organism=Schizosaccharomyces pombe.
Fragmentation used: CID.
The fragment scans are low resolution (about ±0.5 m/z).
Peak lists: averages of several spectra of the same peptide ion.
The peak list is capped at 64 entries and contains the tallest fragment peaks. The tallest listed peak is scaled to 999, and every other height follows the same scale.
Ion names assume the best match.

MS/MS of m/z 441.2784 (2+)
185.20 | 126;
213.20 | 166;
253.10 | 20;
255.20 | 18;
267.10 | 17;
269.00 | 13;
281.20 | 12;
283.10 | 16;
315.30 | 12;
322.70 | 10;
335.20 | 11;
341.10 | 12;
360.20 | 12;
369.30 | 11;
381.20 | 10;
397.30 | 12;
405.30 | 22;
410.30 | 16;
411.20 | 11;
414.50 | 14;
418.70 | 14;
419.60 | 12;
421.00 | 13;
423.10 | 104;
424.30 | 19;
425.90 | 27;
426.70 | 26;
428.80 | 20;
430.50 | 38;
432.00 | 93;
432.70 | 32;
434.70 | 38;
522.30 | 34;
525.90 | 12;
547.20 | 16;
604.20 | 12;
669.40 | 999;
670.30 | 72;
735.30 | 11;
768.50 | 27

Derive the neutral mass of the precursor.
From (m/z − 1.00728) × 2 we get 880.542 Da.

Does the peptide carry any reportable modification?
The answer is no.

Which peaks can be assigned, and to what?
y_3 (423.10); y_4 (522.30); y_5 (669.40); y_6 (768.50); b_2 (213.20); y_3-H2O (405.30); a_2 (185.20); precursor-H2O 2+ (432.00); y_3 isotope (424.30); y_5 isotope (670.30)

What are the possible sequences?
1. IVFVYLK | very high

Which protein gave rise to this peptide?
GDP-Man:Man(3)GlcNAc(2)-PP-Dol alpha-1,2-mannosyltransferase (alg11, O74878), residues 120 to 126.

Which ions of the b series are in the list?
b2.

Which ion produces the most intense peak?
m/z 669.40 = y_5; the last 5 residues (FVYLK), charge 1+.

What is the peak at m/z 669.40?
The ion y_5 accounts for m/z 669.40: the last 5 residues (FVYLK), charge 1+.